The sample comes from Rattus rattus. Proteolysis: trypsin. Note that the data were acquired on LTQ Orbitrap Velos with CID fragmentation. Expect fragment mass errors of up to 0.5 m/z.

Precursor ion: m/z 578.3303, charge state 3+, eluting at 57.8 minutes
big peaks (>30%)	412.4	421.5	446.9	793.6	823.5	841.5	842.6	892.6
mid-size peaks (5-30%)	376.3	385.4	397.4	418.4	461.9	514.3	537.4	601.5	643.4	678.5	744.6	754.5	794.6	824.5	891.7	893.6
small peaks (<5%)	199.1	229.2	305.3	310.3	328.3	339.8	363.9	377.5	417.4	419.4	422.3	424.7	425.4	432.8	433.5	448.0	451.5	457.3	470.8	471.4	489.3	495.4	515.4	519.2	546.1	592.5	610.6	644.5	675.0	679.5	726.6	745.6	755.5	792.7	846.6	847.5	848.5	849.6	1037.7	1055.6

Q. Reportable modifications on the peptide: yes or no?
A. Yes, this peptide carries an iTRAQ 8-plex tag on the N-terminus.

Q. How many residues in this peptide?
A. 12 amino acid residues.

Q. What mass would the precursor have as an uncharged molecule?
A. Applying (m/z − 1.00728) × 3 yields 1731.969 Da.

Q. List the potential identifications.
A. (itraq8)-LFLDVPTEEPLR
Assignment confidence: secure

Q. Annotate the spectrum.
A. 363.9: y6-H2O++; 385.4: y3; 397.4: b4++; 412.4: y7-H2O++; 418.4: b1; 419.4: b1 13C; 421.5: y7++; 446.9: b5++; 461.9: y8-H2O++; 470.8: y8++; 514.3: y4; 515.4: y4 13C; 601.5: b8-H2O++; 610.6: b8++; 643.4: y5; 644.5: y5 13C; 675.0: b9++; 678.5: b3; 679.5: b3 13C; 744.6: y6; 745.6: y6 13C; 793.6: b4; 794.6: b4 13C; 841.5: y7; 842.6: y7 13C; 892.6: b5; 893.6: b5 13C; 1055.6: y9

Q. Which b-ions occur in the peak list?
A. b1, b3, b4, b5, b8 and b9.

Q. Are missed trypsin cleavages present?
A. Zero.

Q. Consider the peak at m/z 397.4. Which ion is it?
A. Identity of m/z 397.4: b4++ - the first 4 residues (LFLD), charge 2+.

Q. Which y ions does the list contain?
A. y3, y4, y5, y6, y7, y8 and y9.